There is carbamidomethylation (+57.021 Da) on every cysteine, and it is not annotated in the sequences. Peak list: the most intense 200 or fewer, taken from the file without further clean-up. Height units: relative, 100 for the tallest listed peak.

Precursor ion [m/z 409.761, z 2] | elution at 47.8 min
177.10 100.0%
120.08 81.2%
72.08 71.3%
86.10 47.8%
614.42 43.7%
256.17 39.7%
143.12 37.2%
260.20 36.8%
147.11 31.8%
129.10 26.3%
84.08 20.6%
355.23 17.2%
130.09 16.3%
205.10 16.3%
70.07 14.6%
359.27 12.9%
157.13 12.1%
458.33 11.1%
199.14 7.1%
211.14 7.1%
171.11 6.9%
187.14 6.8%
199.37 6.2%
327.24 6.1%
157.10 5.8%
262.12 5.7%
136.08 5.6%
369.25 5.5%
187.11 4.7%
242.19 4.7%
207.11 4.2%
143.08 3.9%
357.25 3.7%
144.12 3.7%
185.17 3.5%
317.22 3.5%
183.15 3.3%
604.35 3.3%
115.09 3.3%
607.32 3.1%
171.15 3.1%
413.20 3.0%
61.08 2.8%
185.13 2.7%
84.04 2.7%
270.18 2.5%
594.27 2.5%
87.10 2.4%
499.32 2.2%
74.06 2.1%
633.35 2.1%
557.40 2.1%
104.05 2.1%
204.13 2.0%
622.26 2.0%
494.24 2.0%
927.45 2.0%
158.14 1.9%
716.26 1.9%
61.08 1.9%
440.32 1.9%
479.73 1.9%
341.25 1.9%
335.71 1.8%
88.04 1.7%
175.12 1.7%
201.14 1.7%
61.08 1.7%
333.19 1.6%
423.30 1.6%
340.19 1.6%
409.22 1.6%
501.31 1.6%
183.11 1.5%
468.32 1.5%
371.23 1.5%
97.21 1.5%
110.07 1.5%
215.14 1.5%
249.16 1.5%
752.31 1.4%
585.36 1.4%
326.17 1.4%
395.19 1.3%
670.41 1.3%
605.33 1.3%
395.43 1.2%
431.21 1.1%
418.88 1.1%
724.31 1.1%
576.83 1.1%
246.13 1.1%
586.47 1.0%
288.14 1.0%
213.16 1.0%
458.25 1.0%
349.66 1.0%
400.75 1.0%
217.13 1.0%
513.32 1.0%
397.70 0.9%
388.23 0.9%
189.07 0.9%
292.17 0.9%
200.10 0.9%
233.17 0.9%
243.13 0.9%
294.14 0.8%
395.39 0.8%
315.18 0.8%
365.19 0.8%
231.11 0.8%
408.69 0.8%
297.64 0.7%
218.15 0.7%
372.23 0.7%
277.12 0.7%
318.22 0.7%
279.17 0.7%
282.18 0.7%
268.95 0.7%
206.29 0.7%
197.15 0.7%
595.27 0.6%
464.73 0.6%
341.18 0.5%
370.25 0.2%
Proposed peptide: GFGVVVLK (prob. 99%)
Modifications: none
Elemental formula: C40H67N9O9
Calculated monoisotopic mass: 817.5062 Da
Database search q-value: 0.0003
Protein: Coenzyme A biosynthesis bifunctional protein CoaBC (coaBC, A0A0B7GVH2)
Position in protein: 142-149
Neutral mass: 817.507 Da
Ions assigned: 177.10 = a2+, 120.08 = immonium F, 72.08 = immonium V, 86.10 = immonium L/I, 614.42 = y6+, 256.17 = internal GVV, 260.20 = y2+, 147.11 = y1+, 129.10 = y1-H2O+, 84.08 = immonium K-NH3, 355.23 = internal GVVV, 130.09 = y1-NH3+, 205.10 = b2+, 359.27 = y3+, 458.33 = y4+, 199.14 = internal VV, 157.10 = internal GV, 262.12 = b3+, 242.19 = y2-H2O+, 185.17 = internal VL-CO, 171.15 = internal VV-CO, 87.10 = immonium L/I iso1, 557.40 = y5+, 440.32 = y4-H2O+, 341.25 = y3-H2O+, 213.16 = internal VL, 400.75 = prec-H2O++

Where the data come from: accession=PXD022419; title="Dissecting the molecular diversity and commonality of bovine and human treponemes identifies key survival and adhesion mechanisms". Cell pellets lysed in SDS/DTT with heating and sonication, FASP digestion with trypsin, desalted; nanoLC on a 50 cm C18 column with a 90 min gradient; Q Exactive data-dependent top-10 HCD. Recorded for this sample: organism: Treponema phagedenis; material: cell pellet. Digest: trypsin. What were the spectra measured on? Q Exactive.